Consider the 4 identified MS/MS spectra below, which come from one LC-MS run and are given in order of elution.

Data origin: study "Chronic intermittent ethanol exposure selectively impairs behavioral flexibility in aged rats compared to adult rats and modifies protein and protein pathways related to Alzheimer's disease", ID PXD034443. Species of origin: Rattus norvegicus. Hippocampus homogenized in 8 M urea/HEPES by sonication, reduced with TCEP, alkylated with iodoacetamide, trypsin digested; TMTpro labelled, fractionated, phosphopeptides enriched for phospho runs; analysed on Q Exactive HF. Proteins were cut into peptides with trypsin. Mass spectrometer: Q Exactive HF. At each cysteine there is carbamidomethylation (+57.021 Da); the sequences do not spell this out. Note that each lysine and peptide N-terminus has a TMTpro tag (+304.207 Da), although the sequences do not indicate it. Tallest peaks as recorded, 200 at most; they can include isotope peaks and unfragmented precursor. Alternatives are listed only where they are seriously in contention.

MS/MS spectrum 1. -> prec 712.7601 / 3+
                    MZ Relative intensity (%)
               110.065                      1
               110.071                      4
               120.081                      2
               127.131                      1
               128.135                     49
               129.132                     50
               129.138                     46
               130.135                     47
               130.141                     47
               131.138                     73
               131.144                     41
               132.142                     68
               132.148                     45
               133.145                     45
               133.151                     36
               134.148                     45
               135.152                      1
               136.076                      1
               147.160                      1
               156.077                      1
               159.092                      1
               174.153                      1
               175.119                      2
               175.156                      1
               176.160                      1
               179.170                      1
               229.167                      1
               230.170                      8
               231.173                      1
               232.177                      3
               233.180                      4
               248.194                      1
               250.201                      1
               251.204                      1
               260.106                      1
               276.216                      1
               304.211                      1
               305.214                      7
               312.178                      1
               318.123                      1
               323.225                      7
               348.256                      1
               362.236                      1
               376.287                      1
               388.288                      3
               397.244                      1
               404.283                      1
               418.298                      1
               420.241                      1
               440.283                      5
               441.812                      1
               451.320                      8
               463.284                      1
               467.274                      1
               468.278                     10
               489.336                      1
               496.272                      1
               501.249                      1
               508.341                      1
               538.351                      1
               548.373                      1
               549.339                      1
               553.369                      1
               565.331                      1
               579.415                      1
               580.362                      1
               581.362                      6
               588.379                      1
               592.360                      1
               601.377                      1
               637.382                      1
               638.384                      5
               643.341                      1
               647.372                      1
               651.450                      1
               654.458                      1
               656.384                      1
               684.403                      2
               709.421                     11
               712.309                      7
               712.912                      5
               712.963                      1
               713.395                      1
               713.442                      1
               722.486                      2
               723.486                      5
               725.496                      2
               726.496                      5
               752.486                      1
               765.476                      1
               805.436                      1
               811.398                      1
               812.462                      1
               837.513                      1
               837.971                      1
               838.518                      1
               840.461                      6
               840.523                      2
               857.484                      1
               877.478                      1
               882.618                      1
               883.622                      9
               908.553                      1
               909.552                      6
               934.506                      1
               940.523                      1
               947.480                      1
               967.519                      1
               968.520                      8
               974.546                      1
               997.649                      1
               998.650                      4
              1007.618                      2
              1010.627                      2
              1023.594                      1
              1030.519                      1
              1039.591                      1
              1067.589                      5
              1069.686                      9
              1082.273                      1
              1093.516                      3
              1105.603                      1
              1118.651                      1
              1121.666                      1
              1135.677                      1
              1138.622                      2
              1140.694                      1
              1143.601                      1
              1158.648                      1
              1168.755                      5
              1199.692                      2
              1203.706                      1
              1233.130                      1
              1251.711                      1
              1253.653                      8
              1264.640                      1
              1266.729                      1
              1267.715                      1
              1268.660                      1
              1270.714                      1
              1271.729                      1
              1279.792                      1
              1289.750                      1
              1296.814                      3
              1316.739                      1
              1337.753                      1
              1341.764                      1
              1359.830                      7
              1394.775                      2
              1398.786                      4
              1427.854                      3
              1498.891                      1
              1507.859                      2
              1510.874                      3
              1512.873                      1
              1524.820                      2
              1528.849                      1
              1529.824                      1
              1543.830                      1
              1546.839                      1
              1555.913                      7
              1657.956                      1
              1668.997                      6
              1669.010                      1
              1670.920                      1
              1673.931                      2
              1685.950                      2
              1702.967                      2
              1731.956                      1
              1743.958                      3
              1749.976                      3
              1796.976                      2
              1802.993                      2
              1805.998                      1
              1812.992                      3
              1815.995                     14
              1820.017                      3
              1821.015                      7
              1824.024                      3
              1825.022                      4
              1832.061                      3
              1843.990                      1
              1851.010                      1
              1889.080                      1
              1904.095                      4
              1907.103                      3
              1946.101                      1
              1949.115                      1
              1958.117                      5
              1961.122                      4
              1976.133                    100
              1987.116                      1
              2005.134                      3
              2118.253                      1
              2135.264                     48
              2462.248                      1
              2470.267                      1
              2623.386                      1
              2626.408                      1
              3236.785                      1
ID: YLGAMQVADKK
Estimated confidence: almost certain, 99%
Other contenders: nothing close
Modified residues: only the fixed ones
Formula: C78[13C]21H165N17[15N]6O25S
Precursor error: -0.4 ppm
Bond coverage: 10 of 10
Order not shown by the fragments: none
Peak assignments: 131.138 reporter, 132.142 reporter, 129.132 reporter, 128.135 reporter, 130.141 reporter, 130.135 reporter, 129.138 reporter, 134.148 reporter, 132.148 reporter, 133.145 reporter, 131.144 reporter, 133.151 reporter, 709.421 b4, 468.278 b1, 883.622 y2, 1069.686 y4, 1253.653 b9, 451.320 y1, 968.520 b6, 305.214 cleaved tag, 1555.913 y9, 1668.997 y10, 581.362 b2, 840.461 b5, 1067.589 b7, 1168.755 y5, 440.283 a1, 638.384 b3, 998.650 y3, 1427.854 y7, 1296.814 y6, 1138.622 b8, 1685.950 b10, 1498.891 y8, 127.131 reporter, 812.462 a5, 553.369 a2, 940.523 a6, 136.076 Imm-Y, 1657.956 a10, 260.106 int GAM, 1039.591 a7, 1279.792 y6-NH3, 135.152 reporter

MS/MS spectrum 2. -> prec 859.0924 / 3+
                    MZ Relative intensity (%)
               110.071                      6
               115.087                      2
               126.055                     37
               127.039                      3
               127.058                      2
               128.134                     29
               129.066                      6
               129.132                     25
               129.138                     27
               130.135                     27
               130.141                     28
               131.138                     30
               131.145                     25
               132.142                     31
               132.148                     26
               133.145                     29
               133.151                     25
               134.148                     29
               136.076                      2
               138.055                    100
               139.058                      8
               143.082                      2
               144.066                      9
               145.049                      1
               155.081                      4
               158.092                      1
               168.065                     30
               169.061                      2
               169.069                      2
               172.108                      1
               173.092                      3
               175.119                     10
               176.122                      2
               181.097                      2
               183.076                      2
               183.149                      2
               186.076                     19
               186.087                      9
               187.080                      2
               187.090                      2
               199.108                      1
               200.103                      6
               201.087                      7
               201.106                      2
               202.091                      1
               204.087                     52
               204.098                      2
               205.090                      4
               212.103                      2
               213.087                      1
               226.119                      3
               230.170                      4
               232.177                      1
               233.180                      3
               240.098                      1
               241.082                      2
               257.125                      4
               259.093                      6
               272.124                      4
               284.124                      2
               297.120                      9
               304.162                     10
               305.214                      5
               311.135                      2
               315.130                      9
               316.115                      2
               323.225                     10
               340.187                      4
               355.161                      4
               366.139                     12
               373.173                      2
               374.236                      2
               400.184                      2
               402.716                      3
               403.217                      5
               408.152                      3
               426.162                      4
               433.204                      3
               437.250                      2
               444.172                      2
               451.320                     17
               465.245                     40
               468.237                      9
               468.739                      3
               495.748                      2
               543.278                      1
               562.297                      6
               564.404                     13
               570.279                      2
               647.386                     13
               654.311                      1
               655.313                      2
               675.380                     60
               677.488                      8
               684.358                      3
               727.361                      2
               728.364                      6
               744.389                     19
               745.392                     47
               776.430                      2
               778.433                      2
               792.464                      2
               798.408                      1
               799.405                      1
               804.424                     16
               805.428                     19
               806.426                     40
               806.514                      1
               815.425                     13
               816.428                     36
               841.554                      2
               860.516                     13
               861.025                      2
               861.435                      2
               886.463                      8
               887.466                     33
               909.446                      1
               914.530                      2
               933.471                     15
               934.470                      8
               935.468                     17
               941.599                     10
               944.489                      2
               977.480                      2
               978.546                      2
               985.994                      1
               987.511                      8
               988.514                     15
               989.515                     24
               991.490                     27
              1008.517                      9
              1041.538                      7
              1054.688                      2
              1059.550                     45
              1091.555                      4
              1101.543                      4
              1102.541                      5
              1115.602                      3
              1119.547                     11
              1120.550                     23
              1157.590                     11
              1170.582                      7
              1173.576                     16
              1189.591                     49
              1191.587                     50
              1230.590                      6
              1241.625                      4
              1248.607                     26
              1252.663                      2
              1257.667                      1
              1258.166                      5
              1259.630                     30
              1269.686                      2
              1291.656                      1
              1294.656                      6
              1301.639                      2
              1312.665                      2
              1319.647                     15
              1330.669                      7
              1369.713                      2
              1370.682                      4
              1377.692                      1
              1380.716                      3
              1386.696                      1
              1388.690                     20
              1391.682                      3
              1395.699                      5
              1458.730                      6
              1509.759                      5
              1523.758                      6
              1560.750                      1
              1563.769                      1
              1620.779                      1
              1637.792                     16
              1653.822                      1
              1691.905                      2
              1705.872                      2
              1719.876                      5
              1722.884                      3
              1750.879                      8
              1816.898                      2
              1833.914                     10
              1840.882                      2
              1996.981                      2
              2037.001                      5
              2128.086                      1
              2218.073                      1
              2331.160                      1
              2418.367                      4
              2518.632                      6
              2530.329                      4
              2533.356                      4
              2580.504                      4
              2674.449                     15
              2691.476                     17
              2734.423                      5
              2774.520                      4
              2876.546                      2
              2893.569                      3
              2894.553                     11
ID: CPLEEGQAGAAEATAAPTLEER
Estimated confidence: almost certain, 99%
Other contenders: nothing close
Modified residues: only the fixed ones
Formula: C101[13C]7H176N28[15N]2O40S
Precursor error: -0.1 ppm
Bond coverage: 14 of 21
Order not shown by the fragments: G6-A8, G9-A11, E12-A13, P17-L19
Peak assignments: 675.380 b3, 1189.591 b8, 465.245 b1, 132.142 reporter, 131.138 reporter, 128.134 reporter, 134.148 reporter, 133.145 reporter, 130.141 reporter, 129.138 reporter, 130.135 reporter, 132.148 reporter, 129.132 reporter, 131.145 reporter, 133.151 reporter, 1388.690 b11, 744.389 y6, 804.424 b4, 933.471 b5, 815.425 y7, 647.386 a3, 175.119 y1, 304.162 y2, 297.120 int EGQ-H2O, 315.130 int EGQ, 886.463 y8, 987.511 y9, 934.470 b5 13C, 562.297 b2, 200.103 int AGA, 305.214 cleaved tag, 272.124 int AAE, 1370.682 b11-H2O, 257.125 int GQA, 340.187 int PLE, 433.204 y3, 727.361 y6-NH3, 437.250 a1, 444.172 int EEGQ, 373.173 int AEAT, 316.115 int EEG, 176.122 y1 13C, 570.279 int PTLEE, 776.430 a4, 201.106 int AGA 13C, 158.092 y1-NH3, 654.311 int PLEEGQ, 1386.696 y14

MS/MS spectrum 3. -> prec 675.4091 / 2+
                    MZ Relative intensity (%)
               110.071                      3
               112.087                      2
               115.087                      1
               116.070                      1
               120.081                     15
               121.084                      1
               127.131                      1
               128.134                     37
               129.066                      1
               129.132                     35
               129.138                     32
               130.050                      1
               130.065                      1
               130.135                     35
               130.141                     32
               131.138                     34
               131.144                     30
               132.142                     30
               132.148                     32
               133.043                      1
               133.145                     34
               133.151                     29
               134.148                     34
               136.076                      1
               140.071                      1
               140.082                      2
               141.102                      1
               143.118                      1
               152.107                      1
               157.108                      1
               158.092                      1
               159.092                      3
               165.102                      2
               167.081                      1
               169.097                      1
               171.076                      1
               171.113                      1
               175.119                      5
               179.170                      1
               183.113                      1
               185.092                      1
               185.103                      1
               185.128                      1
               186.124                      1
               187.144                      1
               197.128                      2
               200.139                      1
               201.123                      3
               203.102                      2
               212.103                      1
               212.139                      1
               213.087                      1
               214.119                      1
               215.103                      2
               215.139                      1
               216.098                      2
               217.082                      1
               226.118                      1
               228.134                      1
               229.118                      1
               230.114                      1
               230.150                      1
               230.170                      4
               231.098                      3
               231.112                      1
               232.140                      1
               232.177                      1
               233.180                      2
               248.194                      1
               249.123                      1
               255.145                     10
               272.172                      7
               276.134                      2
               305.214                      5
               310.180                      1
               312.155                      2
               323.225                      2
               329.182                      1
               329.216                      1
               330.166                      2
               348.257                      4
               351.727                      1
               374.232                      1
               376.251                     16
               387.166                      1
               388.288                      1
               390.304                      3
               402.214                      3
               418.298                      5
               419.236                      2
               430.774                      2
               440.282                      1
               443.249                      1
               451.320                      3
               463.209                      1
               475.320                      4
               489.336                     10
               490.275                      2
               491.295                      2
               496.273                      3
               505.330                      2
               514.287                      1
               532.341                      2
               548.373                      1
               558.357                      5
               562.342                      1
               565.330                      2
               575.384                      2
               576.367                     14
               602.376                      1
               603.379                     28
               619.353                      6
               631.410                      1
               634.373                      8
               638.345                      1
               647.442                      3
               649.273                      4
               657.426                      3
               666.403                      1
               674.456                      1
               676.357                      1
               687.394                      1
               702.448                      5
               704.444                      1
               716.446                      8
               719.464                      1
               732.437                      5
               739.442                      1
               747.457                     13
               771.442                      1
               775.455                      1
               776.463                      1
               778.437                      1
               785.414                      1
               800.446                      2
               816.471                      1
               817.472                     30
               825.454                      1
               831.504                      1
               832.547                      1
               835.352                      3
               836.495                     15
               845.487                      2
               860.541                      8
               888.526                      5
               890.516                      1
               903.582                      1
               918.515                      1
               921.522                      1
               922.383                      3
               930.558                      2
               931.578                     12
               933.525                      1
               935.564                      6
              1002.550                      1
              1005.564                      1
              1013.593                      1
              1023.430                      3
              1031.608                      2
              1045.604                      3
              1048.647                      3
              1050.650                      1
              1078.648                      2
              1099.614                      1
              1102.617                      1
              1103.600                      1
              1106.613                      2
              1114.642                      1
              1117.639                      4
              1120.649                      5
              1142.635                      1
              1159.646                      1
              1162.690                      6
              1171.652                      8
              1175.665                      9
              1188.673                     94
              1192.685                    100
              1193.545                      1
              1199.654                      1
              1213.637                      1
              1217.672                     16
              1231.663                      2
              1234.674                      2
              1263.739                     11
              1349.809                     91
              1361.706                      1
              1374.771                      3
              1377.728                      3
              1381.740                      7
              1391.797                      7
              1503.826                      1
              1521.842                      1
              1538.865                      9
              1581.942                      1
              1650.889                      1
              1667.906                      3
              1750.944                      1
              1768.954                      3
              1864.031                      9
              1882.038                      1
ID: LSEILAFPR
Estimated confidence: highly likely, 90%
Other contenders: nothing close
Modified residues: only the fixed ones
Formula: C57[13C]7H105N13[15N]2O16
Precursor error: -0.2 ppm
Bond coverage: 8 of 8
Order not shown by the fragments: none
Peak assignments: 1349.809 precursor, 128.134 reporter, 129.132 reporter, 130.135 reporter, 133.145 reporter, 131.138 reporter, 134.148 reporter, 130.141 reporter, 129.138 reporter, 132.148 reporter, 132.142 reporter, 131.144 reporter, 133.151 reporter, 120.081 Imm-F, 747.457 b4, 931.578 b6, 255.145 y2-NH3, 634.373 b3, 860.541 b5, 716.446 y6, 272.172 y2, 418.298 b1, 175.119 y1, 305.214 cleaved tag, 402.214 y3-NH3, 390.304 a1, 1078.648 b7, 490.275 y4, 845.487 y7, 112.087 Imm-R-NH3, 419.236 y3, 505.330 b2, 158.092 y1-NH3, 666.403 precursor-H2O²⁺, 719.464 a4, 1050.650 a7, 157.108 y1-H2O, 121.084 Imm-F 13C, 127.131 reporter, 832.547 a5, 903.582 a6

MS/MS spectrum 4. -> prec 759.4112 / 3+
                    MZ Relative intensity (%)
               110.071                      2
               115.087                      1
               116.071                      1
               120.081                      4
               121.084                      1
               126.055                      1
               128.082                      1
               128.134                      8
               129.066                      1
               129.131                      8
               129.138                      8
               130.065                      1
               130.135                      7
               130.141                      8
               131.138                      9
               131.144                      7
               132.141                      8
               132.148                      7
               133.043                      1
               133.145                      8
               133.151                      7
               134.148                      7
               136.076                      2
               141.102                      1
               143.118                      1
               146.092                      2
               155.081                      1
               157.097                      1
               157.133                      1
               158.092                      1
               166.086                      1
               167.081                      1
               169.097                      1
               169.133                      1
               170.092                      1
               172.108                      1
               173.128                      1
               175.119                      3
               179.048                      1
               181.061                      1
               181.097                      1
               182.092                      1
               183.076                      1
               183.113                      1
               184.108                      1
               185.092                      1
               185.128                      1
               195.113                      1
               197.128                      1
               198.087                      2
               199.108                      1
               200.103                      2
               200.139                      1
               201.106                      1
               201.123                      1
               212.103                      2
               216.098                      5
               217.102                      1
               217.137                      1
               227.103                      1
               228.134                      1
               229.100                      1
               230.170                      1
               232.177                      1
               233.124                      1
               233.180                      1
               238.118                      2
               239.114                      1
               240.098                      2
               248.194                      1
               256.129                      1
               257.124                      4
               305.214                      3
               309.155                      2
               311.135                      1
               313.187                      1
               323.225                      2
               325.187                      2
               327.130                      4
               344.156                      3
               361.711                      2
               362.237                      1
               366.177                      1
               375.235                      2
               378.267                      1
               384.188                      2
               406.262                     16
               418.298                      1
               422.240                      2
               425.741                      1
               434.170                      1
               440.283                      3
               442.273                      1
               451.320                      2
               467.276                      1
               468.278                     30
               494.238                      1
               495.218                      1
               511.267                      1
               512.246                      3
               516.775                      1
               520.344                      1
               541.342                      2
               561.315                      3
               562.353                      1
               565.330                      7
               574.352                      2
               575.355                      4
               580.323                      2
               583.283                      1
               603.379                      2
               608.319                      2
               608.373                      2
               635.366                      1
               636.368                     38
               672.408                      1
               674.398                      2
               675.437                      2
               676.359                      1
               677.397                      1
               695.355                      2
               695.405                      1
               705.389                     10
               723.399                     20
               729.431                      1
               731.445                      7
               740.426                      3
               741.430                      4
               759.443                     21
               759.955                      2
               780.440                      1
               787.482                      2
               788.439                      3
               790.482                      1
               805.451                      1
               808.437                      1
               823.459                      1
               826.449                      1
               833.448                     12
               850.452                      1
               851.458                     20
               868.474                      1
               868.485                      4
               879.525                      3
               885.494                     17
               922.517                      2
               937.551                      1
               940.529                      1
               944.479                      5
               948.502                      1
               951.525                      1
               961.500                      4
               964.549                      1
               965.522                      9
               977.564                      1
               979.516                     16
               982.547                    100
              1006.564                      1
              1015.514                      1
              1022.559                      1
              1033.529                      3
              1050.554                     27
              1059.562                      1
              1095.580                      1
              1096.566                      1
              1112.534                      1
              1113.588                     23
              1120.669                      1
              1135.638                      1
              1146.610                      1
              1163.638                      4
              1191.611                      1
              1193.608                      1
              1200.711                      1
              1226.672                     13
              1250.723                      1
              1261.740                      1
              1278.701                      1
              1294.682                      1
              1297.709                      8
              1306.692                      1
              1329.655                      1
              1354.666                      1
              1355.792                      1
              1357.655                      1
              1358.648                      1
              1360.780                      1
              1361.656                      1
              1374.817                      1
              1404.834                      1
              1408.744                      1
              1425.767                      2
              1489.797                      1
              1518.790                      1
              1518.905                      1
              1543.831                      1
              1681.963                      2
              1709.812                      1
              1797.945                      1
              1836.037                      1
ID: YPASQQALMPPNLWSLR
Estimated confidence: almost certain, 99%
Other contenders: nothing close
Modified residues: only the fixed ones
Formula: C98[13C]7H163N25[15N]2O27S
Precursor error: +0.4 ppm
Bond coverage: 15 of 16
Order not shown by the fragments: S15-L16
Peak assignments: 982.547 y8, 636.368 b3, 468.278 b1, 1050.554 b7, 1113.588 y9, 851.458 b5, 723.399 b4, 885.494 y7, 979.516 b6, 1226.672 y10, 833.448 b5-H2O, 705.389 b4-H2O, 965.522 y8-NH3, 131.138 reporter, 129.138 reporter, 128.134 reporter, 129.131 reporter, 132.141 reporter, 130.141 reporter, 1297.709 y11, 133.145 reporter, 134.148 reporter, 132.148 reporter, 130.135 reporter, 131.144 reporter, 133.151 reporter, 565.330 b2, 216.098 int SQ, 1163.638 b8, 961.500 b6-H2O, 257.124 int QQ, 788.439 y6, 175.119 y1, 440.283 a1, 344.156 int SQQ, 305.214 cleaved tag, 512.246 int PASQQ, 1033.529 b7-NH3, 561.315 y4, 674.398 y5, 200.103 int QA, 422.240 int PPNL, 375.235 y3, 309.155 int PPN, 198.087 int SQ-H2O, 608.373 a3, 695.355 int PPNLWS, 212.103 int PN, 1425.767 y12, 136.076 Imm-Y, 238.118 int PAS-H2O, 325.187 int PNL, 608.319 int PPNLW, 384.188 int PASQ, 695.405 a4, 868.474 y7-NH3, 313.187 int QAL, 583.283 int PASQQA, 823.459 a5, 172.108 int QA-CO, 951.525 a6, 1294.682 b9, 1096.566 y9-NH3, 169.097 int PA, 256.129 int PAS, 1408.744 y12-NH3, 1022.559 a7, 141.102 int PA-CO, 200.139 int NL-CO, 157.133 int AL-CO, 201.106 int MP-CO, 1135.638 a8, 185.128 int AL, 1146.610 b8-NH3, 201.123 int SL, 228.134 int NL, 158.092 y1-NH3, 217.102 int SQ 13C, 173.128 int SL-CO, 183.113 int SL-H2O, 511.267 int PNLW, 195.113 int PP, 1095.580 y9-H2O, 229.100 int MP, 184.108 int PN-CO